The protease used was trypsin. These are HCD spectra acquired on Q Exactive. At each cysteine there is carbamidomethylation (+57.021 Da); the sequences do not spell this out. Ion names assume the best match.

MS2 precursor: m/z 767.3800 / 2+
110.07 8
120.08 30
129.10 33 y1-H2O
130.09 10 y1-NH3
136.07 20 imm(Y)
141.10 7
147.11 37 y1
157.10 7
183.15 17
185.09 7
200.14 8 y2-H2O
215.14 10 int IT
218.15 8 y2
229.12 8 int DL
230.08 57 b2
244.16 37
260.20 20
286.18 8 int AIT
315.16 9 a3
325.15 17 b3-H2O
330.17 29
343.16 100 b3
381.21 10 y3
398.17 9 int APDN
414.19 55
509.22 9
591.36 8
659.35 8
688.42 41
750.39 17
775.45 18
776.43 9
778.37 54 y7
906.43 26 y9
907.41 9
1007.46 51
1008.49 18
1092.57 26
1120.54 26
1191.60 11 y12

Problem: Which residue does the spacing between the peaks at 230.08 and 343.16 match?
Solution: The spacing comes out at 113.08. That corresponds to leucine or isoleucine (L/I), residue mass 113.08.

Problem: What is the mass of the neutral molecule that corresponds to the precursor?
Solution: Evaluating 2 × (m/z − 1.00728) gives 1532.745 Da.

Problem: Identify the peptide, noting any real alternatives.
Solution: NDLAITGAPDNAYAK (99%)

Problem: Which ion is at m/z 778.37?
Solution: The peak at m/z 778.37 belongs to y7, i.e. the last 7 residues (PDNAYAK), charge 1+.

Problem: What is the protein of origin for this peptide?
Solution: Protein CFT1 (CFT1, Q06632), residues 828 to 842.